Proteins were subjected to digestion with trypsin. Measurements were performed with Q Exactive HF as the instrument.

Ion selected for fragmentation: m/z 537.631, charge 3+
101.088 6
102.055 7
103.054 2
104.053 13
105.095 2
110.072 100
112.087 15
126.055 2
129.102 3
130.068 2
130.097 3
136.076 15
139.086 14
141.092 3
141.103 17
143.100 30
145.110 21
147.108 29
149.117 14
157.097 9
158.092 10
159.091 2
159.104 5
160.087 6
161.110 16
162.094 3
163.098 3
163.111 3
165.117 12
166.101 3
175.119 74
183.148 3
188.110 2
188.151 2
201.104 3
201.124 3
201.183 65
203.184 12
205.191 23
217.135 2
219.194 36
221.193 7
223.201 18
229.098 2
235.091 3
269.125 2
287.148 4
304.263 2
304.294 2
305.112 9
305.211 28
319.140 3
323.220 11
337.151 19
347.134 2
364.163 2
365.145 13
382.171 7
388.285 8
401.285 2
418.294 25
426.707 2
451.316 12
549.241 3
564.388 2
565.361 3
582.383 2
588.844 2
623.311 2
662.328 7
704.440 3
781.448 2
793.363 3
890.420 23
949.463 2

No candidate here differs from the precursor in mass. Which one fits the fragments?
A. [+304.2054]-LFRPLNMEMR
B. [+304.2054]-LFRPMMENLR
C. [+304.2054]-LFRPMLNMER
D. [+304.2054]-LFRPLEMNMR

C

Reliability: 0.99
Labelled peaks: 175.119: y1, 549.241: y4, 662.328: y5, 793.363: y6, 890.420: y7, 418.294: b1, 565.361: b2, 588.844: b7(2+), 158.092: y1-NH3, 704.440: b3-NH3, 102.055: Imm-E, 104.053: Imm-M, 112.087: Imm-R-NH3, 305.211: cleaved tag